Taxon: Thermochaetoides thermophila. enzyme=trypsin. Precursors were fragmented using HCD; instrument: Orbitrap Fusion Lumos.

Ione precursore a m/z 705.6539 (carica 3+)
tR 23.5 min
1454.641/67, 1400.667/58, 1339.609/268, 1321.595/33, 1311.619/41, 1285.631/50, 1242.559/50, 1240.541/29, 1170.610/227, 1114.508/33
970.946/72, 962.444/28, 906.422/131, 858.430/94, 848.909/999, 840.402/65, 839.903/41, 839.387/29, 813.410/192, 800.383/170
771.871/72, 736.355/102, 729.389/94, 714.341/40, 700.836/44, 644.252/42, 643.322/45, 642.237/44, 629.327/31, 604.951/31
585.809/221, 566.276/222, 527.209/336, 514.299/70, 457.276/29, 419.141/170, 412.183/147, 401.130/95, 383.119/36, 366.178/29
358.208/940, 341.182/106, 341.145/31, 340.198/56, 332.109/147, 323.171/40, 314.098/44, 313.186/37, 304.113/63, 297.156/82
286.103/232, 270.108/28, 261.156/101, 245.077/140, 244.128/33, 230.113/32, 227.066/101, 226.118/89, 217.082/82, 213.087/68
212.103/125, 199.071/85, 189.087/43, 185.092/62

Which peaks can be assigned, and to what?
848.909,y18++
358.208,y3
527.209,internal PGAADD
286.103,b3-H2O
1170.610,y12
585.809,y12++
419.141,b4
800.383,y17++
412.183,internal PGAAD
332.109,internal SED
245.077,internal ED
906.422,y19++
212.103,internal PN
341.182,y3-NH3
736.355,y15++
227.066,internal ED-H2O
261.156,y2
401.130,b4-H2O
858.430,y9
729.389,y8
226.118,internal PGA
199.071,internal SE-H2O
297.156,internal PGAA
217.082,internal SE
771.871,y16++
970.946,y20++
514.299,y5
213.087,internal DP
840.402,y18-NH3++
304.113,b3
185.092,internal PS
1400.667,y14
340.198,y3-H2O
1285.631,y13
643.322,y13++
314.098,internal SED-H2O
700.836,y14++
189.087,internal SE-CO
644.252,b7
839.903,y18-H2O++
313.186,internal PSK
244.128,y2-NH3
341.145,internal DPGA
457.276,y4
270.108,internal DPG

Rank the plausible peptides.
  SSEDPGAADDPSKEGSAGVPNK (99%)

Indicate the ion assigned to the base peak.
Peak at m/z 848.909, assigned y18++: the last 18 residues (PGAADDPSKEGSAGVPNK), charge 2+.